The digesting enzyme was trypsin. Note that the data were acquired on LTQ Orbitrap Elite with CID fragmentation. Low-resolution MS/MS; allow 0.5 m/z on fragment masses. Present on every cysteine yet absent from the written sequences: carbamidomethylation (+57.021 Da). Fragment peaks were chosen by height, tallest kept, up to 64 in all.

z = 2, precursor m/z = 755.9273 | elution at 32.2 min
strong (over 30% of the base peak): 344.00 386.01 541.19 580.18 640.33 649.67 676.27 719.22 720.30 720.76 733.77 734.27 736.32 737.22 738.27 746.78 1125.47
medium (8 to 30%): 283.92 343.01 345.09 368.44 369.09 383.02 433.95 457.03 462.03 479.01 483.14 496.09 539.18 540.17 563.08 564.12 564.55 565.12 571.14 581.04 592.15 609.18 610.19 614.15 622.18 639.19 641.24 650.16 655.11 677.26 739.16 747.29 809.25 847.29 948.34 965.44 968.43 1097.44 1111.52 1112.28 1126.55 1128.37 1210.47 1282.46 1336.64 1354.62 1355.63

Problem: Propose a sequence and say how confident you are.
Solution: IVAVYTQPPRPGGR, probability 99%

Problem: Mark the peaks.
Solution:
b3	283.92
y4-NH3 or y7 2+	369.09
b4	383.02
y4	386.01
y9 2+	483.14
y11 2+	614.15
y6-NH3	622.18
y6	639.19
b12 2+	640.33
y12 2+	649.67
y7	736.32
precursor-H2O 2+	746.78
y8-NH3	847.29
y9-NH3	948.34
y9	965.44
b10	1125.47
b10 M+1	1126.55
y10	1128.37
y11-NH3	1210.47
b13	1336.64

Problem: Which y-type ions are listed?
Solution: y4, y6, y7, y9, y10, y11 and y12.

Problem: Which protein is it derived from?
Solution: Methionyl-tRNA formyltransferase (fmt, B5ZN20, Rhizobium leguminosarum), residues 28 to 41 (other genes whose proteins hold it: 1).